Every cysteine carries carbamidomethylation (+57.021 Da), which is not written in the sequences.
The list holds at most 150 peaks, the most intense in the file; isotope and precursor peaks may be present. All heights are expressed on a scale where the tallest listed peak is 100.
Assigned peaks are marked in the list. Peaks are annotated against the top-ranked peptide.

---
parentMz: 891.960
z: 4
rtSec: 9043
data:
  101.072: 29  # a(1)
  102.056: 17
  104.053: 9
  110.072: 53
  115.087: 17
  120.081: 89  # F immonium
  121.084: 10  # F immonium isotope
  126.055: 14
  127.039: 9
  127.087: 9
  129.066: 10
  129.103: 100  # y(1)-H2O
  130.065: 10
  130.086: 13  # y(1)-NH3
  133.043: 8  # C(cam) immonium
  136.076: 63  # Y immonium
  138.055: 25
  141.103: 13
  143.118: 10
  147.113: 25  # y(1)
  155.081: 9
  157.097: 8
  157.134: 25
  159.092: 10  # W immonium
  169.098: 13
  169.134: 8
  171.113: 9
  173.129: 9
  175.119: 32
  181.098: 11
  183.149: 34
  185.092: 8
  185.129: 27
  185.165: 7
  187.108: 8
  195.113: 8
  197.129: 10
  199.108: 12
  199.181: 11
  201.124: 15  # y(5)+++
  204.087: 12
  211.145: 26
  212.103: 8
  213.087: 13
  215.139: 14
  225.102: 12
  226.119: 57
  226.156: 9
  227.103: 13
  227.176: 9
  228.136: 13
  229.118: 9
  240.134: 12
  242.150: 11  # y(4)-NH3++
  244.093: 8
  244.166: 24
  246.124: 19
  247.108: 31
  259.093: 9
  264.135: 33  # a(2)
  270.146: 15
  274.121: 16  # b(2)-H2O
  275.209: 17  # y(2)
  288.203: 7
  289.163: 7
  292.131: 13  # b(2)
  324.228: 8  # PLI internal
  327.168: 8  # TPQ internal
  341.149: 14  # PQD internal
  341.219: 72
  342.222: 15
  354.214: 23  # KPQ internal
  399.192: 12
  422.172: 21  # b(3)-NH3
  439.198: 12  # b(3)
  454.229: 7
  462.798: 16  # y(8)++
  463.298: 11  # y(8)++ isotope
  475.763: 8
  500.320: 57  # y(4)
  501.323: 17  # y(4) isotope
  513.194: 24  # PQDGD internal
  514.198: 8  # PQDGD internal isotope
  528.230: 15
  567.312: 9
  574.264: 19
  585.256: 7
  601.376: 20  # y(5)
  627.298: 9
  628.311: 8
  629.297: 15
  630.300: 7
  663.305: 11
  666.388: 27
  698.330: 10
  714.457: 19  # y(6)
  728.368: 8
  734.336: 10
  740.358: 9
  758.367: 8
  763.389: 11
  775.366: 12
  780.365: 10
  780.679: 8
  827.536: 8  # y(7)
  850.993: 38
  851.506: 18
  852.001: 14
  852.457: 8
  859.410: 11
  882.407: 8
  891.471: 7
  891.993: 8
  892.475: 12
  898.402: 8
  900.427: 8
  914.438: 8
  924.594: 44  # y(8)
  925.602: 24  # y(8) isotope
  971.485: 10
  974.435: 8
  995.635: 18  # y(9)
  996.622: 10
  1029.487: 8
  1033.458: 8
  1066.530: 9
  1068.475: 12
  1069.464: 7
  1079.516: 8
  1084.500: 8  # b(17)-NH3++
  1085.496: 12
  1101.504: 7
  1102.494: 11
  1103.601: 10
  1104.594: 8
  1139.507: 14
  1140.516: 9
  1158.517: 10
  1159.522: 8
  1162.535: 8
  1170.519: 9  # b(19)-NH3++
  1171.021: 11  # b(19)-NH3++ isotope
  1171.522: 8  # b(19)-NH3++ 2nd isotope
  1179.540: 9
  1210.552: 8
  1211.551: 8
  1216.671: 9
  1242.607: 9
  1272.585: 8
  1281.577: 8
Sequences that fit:
  QYFVQWCADRNFTKPQDGDVIAPLITPQKK picked at isotope +1 (highly likely)
Calculated monoisotopic mass: 3562.8031 Da; Intensity explained: 36%; Cleavages seen: 10 of 29; Protein's organism: Homo sapiens; Neutral mass: 3563.811 Da (M+1 peak); Order not fixed by the main ion series: Q1-Y2, V4-I21, P27-Q28

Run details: This sample is of Homo sapiens origin. Sample details: material: peripheral blood mononuclear cells; treatment: inflammatory stimulation plus dexamethasone; extract: nuclear proteins; method: Q Exactive LC-MS/MS. Peptides were produced with trypsin as the protease. How were the ions fragmented? By HCD.